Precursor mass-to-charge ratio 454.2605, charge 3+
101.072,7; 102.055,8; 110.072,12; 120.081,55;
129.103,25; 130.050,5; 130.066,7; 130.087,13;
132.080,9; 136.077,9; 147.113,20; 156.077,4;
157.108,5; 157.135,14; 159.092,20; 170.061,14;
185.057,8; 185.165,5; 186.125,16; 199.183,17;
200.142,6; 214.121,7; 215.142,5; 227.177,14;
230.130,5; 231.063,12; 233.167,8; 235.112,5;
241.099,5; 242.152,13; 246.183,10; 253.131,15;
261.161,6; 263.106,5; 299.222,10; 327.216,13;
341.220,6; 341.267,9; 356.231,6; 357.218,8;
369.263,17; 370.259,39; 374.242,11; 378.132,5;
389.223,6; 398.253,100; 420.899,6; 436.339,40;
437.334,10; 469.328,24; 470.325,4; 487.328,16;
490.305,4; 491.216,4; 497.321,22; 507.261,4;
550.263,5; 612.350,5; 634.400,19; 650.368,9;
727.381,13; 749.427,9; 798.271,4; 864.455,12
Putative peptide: RGLAVN[Deamidated]DFLQVK
Assignment confidence: 99%
Modifications: deamidation on N6 | Formula: C61H101N17O18 | Monoisotopic mass: 1359.7510 Da | Precursor mass error: +6.3 ppm | Backbone bonds with an ion: 9 of 11 | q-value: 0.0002 | From protein: Rotenone-insensitive NADH-ubiquinone oxidoreductase, mitochondrial (NDI1, P32340) | Position in protein: 362-373 | Protein's organism: Saccharomyces cerevisiae | Neutral mass: 1359.760 Da
Fragment matches:
* 398.253 = b4
* 120.081 = Imm-F
* 370.259 = a4
* 129.103 = y1-H2O
* 469.328 = a5
* 497.321 = b5
* 147.113 = y1
* 634.400 = y5
* 487.328 = y4
* 727.381 = b7
* 327.216 = b3
* 130.087 = y1-NH3
* 242.152 = internal-LQ
* 231.063 = internal-N[Deamidated]D
* 864.455 = y7
* 374.242 = y3
* 246.183 = y2
* 299.222 = a3
* 749.427 = y6
* 233.167 = internal-FL-CO
* 357.218 = y3-NH3
* 101.072 = Imm-Q
* 356.231 = y3-H2O
* 261.161 = internal-FL
* 341.220 = internal-LQV
* 389.223 = internal-FLQ
* 263.106 = internal-DF
* 612.350 = b6
* 235.112 = internal-DF-CO
* 378.132 = internal-N[Deamidated]DF
* 491.216 = internal-N[Deamidated]DFL

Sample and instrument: This sample is of Saccharomyces cerevisiae origin. Recorded for this sample: material: mitochondria; genotype: fmp40 deletion; method: Orbitrap Exploris 480, DDA positive mode. Proteins were cut into peptides with trypsin. Fragmentation was done with HCD.